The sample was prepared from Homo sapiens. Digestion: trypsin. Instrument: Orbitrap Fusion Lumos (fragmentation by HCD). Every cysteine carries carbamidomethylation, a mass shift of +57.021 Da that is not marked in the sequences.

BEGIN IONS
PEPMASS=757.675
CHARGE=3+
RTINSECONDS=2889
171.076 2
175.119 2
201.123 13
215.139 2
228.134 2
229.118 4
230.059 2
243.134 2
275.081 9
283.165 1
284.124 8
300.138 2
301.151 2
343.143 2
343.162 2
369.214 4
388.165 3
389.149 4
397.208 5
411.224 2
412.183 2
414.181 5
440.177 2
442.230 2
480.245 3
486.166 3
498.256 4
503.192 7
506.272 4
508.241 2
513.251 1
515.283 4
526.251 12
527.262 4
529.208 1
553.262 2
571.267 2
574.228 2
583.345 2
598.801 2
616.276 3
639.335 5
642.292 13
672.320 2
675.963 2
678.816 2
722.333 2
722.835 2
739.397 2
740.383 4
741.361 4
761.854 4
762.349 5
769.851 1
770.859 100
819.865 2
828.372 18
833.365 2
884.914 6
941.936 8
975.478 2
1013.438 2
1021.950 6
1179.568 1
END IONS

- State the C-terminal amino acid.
  Residue: arginine (R).

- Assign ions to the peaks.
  [(175.119, "y1"), (201.123, "a2"), (228.134, "NI internal"), (229.118, "b2"), (275.081, "CN internal"), (343.162, "NID internal"), (388.165, "ICN internal"), (389.149, "b3"), (486.166, "b4-NH3"), (503.192, "b4"), (506.272, "y4"), (598.801, "y10²⁺"), (616.276, "b5"), (678.816, "y11²⁺"), (722.333, "y12²⁺"), (722.835, "y12²⁺ M+1"), (761.854, "y13-H2O²⁺"), (762.349, "y13-NH3²⁺"), (770.859, "y13²⁺"), (819.865, "y14-NH3²⁺"), (828.372, "y14²⁺"), (884.914, "y15²⁺"), (941.936, "y16²⁺"), (975.478, "y8-NH3"), (1013.438, "y17-NH3²⁺"), (1021.950, "y17²⁺"), (1179.568, "y10-NH3")]

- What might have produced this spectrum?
  DICNIDPSCGFGSWRPSFR
Probability: 0.99

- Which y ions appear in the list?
  y1, y4, y10, y11, y12, y13, y14, y15, y16 and y17.

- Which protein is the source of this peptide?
  Collagen alpha-3(VI) chain (COL6A3, P12111), residues 2589 to 2607.